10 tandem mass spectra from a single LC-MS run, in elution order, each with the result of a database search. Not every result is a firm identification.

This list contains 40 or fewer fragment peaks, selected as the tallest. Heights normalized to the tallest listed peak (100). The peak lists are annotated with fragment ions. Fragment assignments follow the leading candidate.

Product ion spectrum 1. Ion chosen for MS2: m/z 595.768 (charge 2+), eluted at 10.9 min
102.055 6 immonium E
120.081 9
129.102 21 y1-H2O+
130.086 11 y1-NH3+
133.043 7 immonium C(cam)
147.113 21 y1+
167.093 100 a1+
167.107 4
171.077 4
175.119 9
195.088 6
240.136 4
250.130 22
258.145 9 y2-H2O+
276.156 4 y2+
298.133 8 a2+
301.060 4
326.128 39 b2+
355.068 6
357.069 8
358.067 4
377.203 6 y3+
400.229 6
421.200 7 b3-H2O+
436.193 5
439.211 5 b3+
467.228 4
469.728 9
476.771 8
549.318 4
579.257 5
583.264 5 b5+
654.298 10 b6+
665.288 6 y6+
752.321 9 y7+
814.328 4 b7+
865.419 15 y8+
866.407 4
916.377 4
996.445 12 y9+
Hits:
* H[Carbamidomethyl]MISGAC[Carbamidomethyl]TEK (75%)
* [Carbamidomethyl]-HMISGAC[Carbamidomethyl]TEK (10%)
The peaks do not settle the modification site.
Observed mass: 1189.521 Da

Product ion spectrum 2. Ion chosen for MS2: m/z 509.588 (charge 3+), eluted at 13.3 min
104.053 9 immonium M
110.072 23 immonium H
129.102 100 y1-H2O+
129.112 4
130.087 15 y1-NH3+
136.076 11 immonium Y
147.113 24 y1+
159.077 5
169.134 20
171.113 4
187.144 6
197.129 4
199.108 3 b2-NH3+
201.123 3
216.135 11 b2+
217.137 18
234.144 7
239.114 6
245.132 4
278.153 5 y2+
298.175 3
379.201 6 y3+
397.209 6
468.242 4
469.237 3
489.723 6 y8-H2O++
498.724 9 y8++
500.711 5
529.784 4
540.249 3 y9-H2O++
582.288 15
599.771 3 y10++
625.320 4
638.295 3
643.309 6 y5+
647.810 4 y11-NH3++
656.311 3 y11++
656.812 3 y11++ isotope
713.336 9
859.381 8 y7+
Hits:
* SKLTTHTDTYTMK (99%)
Observed mass: 1525.742 Da | Residues whose order the peaks leave open: S1-K2, T7-D8, T9-Y10

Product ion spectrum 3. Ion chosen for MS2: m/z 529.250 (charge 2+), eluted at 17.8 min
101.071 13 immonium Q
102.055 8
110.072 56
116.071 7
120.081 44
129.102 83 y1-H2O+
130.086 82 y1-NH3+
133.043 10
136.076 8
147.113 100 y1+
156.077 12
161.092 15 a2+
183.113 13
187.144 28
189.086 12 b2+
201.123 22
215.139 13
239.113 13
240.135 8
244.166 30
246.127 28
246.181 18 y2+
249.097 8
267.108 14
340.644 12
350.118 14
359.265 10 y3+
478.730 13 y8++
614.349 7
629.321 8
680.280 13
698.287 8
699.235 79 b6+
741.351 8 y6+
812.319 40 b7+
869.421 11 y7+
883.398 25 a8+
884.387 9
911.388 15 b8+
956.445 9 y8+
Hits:
* TSQNMDLVK + a sodium ion in place of a proton (+21.982 Da) (site open) (90%)
Observed mass: 1056.485 Da

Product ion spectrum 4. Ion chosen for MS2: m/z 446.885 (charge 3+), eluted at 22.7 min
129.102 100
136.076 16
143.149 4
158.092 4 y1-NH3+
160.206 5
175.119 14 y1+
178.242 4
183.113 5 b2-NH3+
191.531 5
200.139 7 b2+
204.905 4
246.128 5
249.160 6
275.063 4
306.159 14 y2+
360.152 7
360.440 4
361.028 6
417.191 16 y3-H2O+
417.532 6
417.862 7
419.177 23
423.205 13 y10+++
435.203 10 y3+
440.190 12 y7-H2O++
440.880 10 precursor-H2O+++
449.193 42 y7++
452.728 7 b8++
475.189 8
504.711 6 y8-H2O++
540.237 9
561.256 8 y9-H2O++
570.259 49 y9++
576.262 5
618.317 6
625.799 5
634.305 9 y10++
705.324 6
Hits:
* AKIEPVVEEMR with a calcium ion in place of two protons (+37.947 Da); the site is not settled (90%)
Observed mass: 1337.633 Da

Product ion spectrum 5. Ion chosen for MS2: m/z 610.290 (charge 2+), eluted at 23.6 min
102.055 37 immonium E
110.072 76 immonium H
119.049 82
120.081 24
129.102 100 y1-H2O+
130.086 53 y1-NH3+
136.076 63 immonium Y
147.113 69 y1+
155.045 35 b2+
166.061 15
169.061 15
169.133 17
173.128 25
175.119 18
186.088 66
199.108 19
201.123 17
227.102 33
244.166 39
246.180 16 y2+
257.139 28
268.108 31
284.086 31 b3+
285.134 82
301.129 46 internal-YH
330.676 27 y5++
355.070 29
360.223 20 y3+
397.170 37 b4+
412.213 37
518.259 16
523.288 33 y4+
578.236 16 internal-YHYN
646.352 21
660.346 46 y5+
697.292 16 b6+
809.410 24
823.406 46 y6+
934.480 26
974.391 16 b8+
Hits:
* GD[Dehydrated]EIYHYNVK (85%)
Protein match: Hemopexin (hpxa, A0A1S3PQV6) | Observed mass: 1218.565 Da | Residues whose order the peaks leave open: G1-D2

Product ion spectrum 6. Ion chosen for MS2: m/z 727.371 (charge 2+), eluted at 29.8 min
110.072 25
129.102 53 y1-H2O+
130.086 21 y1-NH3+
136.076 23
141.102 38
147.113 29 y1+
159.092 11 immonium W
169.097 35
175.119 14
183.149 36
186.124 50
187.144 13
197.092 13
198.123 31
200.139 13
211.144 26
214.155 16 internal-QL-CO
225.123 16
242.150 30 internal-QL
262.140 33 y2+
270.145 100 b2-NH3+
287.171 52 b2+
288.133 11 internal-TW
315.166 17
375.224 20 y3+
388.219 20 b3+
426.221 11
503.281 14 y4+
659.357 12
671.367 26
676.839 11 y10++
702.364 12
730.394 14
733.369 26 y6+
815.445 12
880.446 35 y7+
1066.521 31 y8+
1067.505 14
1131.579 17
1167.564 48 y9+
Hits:
* TK[Carbamidomethyl]TWFTEQLDK (75%)
Observed mass: 1452.727 Da

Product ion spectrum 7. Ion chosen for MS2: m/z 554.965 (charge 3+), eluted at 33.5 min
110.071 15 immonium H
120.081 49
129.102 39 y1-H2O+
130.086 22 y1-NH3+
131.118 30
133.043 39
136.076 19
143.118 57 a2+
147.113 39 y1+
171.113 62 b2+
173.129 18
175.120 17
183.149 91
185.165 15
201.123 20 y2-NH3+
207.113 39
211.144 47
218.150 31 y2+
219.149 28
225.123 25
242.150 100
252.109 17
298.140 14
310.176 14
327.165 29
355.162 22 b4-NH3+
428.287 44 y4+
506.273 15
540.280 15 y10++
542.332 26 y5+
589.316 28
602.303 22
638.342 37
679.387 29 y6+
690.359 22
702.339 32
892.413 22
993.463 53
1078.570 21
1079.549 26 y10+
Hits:
* IGNSLVDN[Deamidated]GIHNPLAK (60%)
* IGN[Deamidated]SLVDNGIHNPLAK (30%)
The peaks do not settle the modification site.
Observed mass: 1661.873 Da

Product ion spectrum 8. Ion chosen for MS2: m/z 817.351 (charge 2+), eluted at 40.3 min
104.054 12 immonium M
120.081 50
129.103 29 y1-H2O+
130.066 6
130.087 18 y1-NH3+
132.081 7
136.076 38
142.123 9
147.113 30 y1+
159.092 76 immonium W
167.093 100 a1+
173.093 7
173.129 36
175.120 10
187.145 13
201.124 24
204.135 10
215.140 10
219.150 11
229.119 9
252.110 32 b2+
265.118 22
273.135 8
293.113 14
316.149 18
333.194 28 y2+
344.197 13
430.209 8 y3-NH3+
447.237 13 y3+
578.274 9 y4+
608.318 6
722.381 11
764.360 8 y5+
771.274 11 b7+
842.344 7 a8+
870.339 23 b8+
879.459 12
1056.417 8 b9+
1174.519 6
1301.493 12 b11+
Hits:
* H[Carbamidomethyl]GTDDGMVWMNWK (60%)
* [Carbamidomethyl]-HGTDDGMVWMNWK (15%)
The peaks do not settle the modification site.
Observed mass: 1632.687 Da

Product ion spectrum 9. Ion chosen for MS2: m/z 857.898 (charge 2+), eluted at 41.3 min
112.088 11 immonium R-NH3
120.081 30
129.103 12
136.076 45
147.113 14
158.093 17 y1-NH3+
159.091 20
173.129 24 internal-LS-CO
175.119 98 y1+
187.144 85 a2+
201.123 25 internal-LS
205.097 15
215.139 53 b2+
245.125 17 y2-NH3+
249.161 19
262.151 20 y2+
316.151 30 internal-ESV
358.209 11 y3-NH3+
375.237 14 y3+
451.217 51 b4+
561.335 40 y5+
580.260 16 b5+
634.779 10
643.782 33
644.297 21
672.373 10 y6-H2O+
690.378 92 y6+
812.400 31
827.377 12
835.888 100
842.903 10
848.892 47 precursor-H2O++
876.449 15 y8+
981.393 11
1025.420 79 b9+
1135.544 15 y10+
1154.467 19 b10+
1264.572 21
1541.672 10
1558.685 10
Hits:
* TLVDEVC[Carbamidomethyl]ADESVLSR with a sodium ion in place of a proton (+21.982 Da) (unlocalised) (90%)
Observed mass: 1713.781 Da

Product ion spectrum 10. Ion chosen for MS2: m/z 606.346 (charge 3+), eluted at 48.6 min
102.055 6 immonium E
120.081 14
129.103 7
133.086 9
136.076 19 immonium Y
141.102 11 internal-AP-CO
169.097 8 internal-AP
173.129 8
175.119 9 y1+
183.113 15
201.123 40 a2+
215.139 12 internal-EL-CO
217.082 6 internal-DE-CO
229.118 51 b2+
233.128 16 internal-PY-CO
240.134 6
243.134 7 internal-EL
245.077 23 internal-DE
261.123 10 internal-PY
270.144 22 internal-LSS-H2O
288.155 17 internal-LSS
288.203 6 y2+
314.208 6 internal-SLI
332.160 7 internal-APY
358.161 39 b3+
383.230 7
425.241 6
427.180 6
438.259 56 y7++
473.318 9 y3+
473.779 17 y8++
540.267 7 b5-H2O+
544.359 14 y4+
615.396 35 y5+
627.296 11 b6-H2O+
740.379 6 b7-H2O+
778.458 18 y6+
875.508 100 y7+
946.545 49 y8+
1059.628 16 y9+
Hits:
* IDELSSLIAPYAAK[Carbamidomethyl]IR (90%)
Observed mass: 1816.016 Da | Residues whose order the peaks leave open: I1-D2, L4-L7

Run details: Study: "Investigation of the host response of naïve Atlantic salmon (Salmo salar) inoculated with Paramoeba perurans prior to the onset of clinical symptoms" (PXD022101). Sample: Salmo salar. Conditions of this sample: material: blood serum. Proteolytic enzyme: trypsin. These are HCD spectra acquired on Q Exactive.